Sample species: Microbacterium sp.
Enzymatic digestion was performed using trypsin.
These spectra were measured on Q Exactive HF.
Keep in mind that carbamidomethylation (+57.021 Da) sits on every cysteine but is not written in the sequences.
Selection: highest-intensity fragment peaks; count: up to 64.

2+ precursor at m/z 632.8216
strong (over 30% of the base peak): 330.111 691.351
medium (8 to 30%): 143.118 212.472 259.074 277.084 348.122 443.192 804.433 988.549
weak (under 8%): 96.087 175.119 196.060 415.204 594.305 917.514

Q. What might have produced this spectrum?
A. {"EM(ox)ALLPYAGAGR": "99%"}

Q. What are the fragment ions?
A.
175.12: y(1)+
594.31: y(6)+
691.35: y(7)+
804.43: y(8)+
917.51: y(9)+
988.55: y(10)+
277.08: b(2)+
348.12: b(3)+
259.07: b(2)-H2O+
330.11: b(3)-H2O+
443.19: b(4)-H2O+

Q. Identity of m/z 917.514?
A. The signal at m/z 917.514 is annotated y(9)+: the last 9 residues (LLPYAGAGR), charge 1+.

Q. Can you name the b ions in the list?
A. b2 and b3.

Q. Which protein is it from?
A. Small ribosomal subunit protein bS18 (rpsR, A0A4Y3QM23, Microbacterium testaceum), residues 73 to 84; it is shared, with other genes numbering 1.